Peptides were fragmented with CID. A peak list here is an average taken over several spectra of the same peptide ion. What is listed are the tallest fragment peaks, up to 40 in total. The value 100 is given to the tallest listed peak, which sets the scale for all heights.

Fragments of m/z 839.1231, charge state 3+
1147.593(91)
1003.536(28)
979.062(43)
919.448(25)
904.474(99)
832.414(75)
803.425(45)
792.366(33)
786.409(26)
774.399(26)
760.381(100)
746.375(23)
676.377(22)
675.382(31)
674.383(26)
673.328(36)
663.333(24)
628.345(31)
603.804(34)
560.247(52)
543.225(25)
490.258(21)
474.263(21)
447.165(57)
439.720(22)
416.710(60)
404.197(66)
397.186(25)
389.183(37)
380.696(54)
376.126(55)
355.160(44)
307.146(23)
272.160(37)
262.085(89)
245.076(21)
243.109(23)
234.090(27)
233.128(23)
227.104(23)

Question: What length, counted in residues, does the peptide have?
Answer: 23 residues in total.

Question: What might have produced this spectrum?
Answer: TC(cam)NALLLKVNQIGSVTESIEAVR
P(correct): 99%
Lower-ranked matches: nothing close

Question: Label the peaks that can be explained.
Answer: 904.474: y8, 1147.593: y11, 262.085: b2, 447.165: b4, 376.126: b3, 560.247: b5, 803.425: y7, 673.328: b6, 628.345: b11++, 1003.536: y9, 234.090: a2, 674.383: y6, 786.409: b7, 543.225: b5-NH3, 243.109: int. NQ, 676.377: b12-NH3++, 474.263: y4